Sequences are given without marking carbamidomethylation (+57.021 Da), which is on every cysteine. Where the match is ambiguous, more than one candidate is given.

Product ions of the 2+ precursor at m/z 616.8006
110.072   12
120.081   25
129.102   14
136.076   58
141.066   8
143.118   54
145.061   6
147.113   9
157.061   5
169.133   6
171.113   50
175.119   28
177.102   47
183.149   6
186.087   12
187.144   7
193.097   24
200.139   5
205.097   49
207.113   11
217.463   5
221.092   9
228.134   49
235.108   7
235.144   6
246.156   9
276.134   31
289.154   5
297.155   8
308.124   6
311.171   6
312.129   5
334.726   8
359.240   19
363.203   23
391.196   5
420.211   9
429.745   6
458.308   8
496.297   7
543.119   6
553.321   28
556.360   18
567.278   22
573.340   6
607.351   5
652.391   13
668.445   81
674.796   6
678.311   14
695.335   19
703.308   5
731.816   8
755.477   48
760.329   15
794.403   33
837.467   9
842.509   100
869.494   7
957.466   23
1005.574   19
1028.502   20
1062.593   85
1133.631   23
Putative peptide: GFAYVQFGSEK (0.99)
Intensity explained: 27%
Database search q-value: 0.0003
Precursor neutral mass: 1231.587 Da
Residues the ladder does not order: G1-F2, G8-E10
Matched peaks:
ion	m/z
F immonium	120.081
y1-H2O+	129.102
Y immonium	136.076
y1+	147.113
a2+	177.102
b2+	205.097
b3+	276.134
y4+	420.211
y5+	567.278
y6-NH3+	678.311
y6+	695.335
y7+	794.403
y9+	1028.502
Another precursor seems to contribute: VAGYSSPIVALR (2+), giving b2+ 171.113, y1+ 175.119, b3+ 228.134, y3+ 359.240, b4+ 391.196, y4+ 458.308, y6+ 668.445, y7+ 755.477, y8+ 842.509, y9+ 1005.574, y10+ 1062.593, y11+ 1133.631

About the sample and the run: Species: Phaffia rhodozyma. Experimental condition: strain: CBS 6938; material: cells; time: 12 h culture; extract: K-ε-GG ubiquitin remnant peptide enrichment. The proteins were cleaved with trypsin. These are HCD spectra acquired on Q Exactive HF-X.